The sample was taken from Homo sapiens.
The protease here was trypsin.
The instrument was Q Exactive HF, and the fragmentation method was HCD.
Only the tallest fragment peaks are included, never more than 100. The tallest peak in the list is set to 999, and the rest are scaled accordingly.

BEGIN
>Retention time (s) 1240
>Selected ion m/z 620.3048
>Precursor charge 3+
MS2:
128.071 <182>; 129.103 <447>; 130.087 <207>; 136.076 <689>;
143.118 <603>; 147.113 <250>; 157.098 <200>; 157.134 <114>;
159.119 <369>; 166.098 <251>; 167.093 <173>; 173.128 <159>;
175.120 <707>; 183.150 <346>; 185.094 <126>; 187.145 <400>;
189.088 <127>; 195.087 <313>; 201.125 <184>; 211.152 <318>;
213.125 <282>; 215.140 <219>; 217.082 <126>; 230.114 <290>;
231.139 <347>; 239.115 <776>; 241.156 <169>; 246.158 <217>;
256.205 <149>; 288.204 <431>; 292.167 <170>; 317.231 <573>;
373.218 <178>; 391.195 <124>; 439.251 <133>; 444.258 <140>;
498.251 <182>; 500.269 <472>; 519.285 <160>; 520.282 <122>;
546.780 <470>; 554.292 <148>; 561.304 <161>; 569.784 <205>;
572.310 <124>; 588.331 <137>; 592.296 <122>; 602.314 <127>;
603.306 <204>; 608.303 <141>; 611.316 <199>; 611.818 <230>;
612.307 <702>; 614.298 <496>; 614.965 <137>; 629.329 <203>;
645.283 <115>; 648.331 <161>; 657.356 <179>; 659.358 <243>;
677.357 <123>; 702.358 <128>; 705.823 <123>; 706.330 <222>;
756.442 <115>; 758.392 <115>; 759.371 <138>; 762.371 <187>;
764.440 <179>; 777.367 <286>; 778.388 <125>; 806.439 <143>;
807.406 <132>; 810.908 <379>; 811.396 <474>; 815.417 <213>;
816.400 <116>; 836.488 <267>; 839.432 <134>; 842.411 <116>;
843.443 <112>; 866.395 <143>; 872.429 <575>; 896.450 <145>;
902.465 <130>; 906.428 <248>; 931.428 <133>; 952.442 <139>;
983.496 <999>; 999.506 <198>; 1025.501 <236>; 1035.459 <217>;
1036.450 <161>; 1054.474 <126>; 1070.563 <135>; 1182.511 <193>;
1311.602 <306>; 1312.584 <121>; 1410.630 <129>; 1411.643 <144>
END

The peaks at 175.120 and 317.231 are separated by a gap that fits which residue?
The spacing comes out at 142.111. That corresponds to lysine (K) with methylation, residue mass 142.111.

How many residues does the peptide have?
15 residues in total.

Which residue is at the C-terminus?
Arginine, symbol R.

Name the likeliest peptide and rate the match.
* HTPLVEFEEEESDK[Methyl]R (90%)

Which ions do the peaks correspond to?
y2(2+) 159.12
y1 175.12
b2 239.12
y2 317.23
y4 519.29
prec-18(3+) 614.30
y5 648.33
b6-18 659.36
b6 677.36
y11(2+) 705.82
y6-18 759.37
y12(2+) 762.37
y6 777.37
y7 906.43
y8 1035.46
y9 1182.51
y11 1410.63
y11 M+1 1411.64

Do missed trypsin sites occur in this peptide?
Missed cleavages: none.

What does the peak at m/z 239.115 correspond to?
Ion: b2. m/z: 239.115. Corresponds to the first 2 residues (HT), charge 1+.

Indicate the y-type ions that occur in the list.
y1, y2, y4, y5, y6, y7, y8, y9, y11 and y12.